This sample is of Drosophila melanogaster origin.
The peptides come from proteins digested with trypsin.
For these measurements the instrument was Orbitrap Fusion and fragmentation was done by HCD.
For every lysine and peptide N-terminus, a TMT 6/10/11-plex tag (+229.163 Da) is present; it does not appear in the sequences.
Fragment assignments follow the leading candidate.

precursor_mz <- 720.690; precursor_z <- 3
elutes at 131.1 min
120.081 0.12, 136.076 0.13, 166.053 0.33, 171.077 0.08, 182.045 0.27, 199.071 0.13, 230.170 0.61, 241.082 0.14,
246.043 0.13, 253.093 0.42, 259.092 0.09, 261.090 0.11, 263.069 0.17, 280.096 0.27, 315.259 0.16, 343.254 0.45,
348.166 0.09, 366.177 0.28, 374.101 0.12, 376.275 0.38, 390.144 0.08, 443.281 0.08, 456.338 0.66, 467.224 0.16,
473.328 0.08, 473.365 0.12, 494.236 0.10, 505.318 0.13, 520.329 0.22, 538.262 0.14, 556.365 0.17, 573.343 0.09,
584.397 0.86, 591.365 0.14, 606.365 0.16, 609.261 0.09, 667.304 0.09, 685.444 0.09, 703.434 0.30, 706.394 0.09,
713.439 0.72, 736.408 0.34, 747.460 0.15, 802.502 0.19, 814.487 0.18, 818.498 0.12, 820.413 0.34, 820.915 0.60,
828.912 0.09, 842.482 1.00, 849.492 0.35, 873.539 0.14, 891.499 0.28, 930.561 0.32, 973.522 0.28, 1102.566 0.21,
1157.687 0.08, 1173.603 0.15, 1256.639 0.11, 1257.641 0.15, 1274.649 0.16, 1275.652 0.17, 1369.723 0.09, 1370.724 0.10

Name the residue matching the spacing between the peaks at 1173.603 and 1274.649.
The gap comes to 101.046. The residue that fits is threonine (T), residue mass 101.048.

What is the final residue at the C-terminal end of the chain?
It is methionine (M).

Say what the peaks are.
y1 +M[+15.9949]	166.053
y2 +N	280.096
y8++	494.236
b1 +L	343.254
b2 +L	456.338
b3 +Q	584.397
b4 +E	713.439
b5 +E	842.482
b6 +M	973.522
b7 +E	1102.566
b8 +A	1173.603
b9 +T	1274.649
b12++ +LHD	820.413
y2-NH3	263.069
y3-H2O	390.144
b9-H2O	1256.639
b10-H2O	1369.723
a1	315.259
a4	685.444
a5	814.487
EE-H2O internal	241.082
HD internal	253.093
EE internal	259.092
EM internal	261.090
LHD internal	366.177
TLHD internal	467.224
whole tag	230.170
b12++ M+1	820.915
b9-H2O M+1	1257.641
b9 M+1	1275.652
b10-H2O M+1	1370.724

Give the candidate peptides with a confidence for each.
LLQEEMEATLHDIQNM[+15.9949], near certain